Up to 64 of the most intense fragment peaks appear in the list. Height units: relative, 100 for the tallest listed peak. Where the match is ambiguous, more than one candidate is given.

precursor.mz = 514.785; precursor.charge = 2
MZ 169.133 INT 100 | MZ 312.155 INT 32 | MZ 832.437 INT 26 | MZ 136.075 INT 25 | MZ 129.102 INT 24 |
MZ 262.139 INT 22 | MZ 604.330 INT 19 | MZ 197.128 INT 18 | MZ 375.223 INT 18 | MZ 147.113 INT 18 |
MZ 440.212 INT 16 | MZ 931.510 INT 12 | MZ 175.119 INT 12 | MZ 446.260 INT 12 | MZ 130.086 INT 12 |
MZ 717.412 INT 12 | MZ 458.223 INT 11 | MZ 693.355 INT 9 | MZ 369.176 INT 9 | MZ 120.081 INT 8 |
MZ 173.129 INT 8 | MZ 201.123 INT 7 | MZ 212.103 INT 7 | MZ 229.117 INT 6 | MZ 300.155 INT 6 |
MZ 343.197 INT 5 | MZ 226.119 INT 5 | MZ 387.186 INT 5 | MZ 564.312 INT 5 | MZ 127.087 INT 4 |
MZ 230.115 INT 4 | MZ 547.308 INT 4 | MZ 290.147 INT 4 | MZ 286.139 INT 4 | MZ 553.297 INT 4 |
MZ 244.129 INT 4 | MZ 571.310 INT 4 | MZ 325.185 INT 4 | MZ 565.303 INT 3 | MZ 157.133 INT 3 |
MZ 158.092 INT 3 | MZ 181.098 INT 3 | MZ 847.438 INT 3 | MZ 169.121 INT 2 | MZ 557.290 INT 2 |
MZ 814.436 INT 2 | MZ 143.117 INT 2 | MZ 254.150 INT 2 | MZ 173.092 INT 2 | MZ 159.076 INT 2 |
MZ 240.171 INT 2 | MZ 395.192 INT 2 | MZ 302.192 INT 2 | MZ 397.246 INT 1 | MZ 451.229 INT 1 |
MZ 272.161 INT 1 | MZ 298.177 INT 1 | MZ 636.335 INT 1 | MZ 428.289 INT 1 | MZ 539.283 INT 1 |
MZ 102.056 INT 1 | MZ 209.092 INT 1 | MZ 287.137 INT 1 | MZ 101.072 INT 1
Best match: PVDLGTALDK (prob. 99%)
Modified residues: none | Molecular formula: C45H77N11O16 | Monoisotopic mass: 1027.5550 Da | Share of listed intensity explained: 71% | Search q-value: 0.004 | Source protein: Enoyl reductase (ER) domain-containing protein (PTTT1_LOCUS30140, A0A8J9X4U1)
Fragment ions: 129.10 y1-H2O; 130.09 y1-NH3; 147.11 y1; 159.08 GT internal; 169.13 a2; 173.09 TA internal; 197.13 b2; 201.12 DL-CO internal; 212.10 GTA-H2O internal; 229.12 DL internal; 230.12 GTA internal; 244.13 y2-H2O; 254.15 LGT-H2O internal; 262.14 y2; 272.16 LGT internal; 286.14 DLG internal; 300.16 ALD internal; 312.16 b3; 343.20 LGTA internal; 375.22 y3; 387.19 DLGT internal; 446.26 y4; 547.31 y5; 565.30 b6-H2O; 604.33 y6; 636.34 b7-H2O; 717.41 y7; 814.44 y8-H2O; 832.44 y8; 931.51 y9

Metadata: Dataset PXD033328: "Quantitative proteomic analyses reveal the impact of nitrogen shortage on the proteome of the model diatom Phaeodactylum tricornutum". The sample was obtained from Phaeodactylum tricornutum. Sample conditions: strain: Pt1 CCMP2561; material: cells; time: 7 days. Proteins were digested with trypsin. The measurements used Q Exactive HF as the mass spectrometer and HCD for fragmentation.